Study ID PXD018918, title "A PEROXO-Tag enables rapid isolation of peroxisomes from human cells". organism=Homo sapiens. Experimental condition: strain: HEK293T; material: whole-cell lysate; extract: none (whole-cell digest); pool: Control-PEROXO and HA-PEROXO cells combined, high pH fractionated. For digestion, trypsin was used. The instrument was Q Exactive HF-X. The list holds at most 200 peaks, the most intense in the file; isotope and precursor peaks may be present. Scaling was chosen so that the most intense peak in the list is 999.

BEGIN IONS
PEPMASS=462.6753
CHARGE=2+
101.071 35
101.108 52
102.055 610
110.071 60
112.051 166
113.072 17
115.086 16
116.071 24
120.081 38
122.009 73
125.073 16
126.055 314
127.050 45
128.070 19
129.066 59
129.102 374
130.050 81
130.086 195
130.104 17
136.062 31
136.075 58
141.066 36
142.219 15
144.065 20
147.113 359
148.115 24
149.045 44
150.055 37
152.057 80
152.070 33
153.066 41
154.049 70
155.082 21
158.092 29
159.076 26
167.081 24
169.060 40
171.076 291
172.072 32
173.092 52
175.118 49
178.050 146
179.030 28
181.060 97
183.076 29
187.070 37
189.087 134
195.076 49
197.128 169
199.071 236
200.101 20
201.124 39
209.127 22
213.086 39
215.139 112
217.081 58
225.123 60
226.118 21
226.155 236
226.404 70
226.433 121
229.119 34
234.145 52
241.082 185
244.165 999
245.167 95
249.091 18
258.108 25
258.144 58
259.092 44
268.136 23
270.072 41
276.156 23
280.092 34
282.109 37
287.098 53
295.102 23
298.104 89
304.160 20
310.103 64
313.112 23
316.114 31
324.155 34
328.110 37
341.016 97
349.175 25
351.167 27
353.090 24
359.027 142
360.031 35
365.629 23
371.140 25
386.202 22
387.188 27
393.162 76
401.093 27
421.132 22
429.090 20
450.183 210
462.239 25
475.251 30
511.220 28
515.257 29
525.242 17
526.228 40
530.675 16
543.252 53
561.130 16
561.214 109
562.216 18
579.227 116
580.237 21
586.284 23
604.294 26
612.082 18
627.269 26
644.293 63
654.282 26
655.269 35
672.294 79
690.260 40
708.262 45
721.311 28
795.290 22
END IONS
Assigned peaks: 101.11 imm K, 102.06 a1, 129.10 y1-H2O, 130.09 y1-NH3, 130.10 y1-H2O isotope, 147.11 y1, 148.12 y1 isotope, 189.09 a2, 199.07 b2-H2O, 217.08 b2, 226.16 y2-H2O, 244.17 y2, 245.17 y2 isotope, 298.10 int EEG-H2O, 316.11 int EEG, 328.11 b3-H2O, 393.16 y3, 450.18 y4, 561.21 y5-H2O, 562.22 y5-H2O isotope, 579.23 y5, 690.26 y6-H2O, 708.26 y6, 795.29 y7
Peptide call: ESEEGC(+45.99)PK - 99%
Mods: methylthio (MMTS) blocking on C6 | Elemental formula: C35H57N9O16S2 | Precursor error: -0.5 ppm | Intensity explained: 46% | Bonds covered: 7 of 7 | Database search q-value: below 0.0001 | Source protein: 17S U2 SnRNP complex component HTATSF1 (HTATSF1, O43719) | Residues: 466-473 | Species: Homo sapiens